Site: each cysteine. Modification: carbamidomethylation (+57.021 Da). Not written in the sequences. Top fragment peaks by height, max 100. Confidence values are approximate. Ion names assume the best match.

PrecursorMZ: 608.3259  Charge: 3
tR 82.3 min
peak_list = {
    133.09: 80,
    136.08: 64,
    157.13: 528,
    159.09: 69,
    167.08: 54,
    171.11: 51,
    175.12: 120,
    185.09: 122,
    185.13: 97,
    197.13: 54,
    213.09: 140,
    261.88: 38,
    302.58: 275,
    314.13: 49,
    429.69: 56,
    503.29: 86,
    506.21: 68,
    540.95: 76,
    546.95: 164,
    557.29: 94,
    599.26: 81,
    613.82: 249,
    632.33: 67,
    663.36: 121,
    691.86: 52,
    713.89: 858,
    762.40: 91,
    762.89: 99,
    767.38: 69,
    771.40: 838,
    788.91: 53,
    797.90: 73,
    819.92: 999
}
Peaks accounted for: 175.12 [y1 +R] | 503.29 [y4 +LTN] | 557.29 [y9 2+] | 613.82 [y10 2+ +L] | 663.36 [y11 2+ +V] | 713.89 [y12 2+ +T] | 771.40 [y13 2+ +D] | 819.92 [y14 2+ +P] | 185.13 [b2 +AL] | 762.40 [y13-H2O 2+] | 762.89 [y13-NH3 2+] | 157.13 [a2] | 185.09 [int. PD-CO] | 213.09 [int. PD] | 314.13 [int. PDT]
Peptide matches:
1. ALPDTVLFAQLELTNR with a sodium ion in place of a proton (+21.982 Da); the site is not settled | 0.90
Source protein: Nephrocystin 3-like N-terminal domain-containing protein (ASPBRDRAFT_162737, A0A1L9U5M6); Species: Aspergillus brasiliensis; Observed mass: 1821.956 Da

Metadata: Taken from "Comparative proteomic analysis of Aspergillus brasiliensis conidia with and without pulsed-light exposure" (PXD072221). This sample is of Aspergillus brasiliensis CBS 101740 origin. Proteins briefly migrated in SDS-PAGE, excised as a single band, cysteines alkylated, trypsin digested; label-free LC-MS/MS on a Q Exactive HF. The digesting enzyme was trypsin. What were the spectra measured on? Q Exactive HF.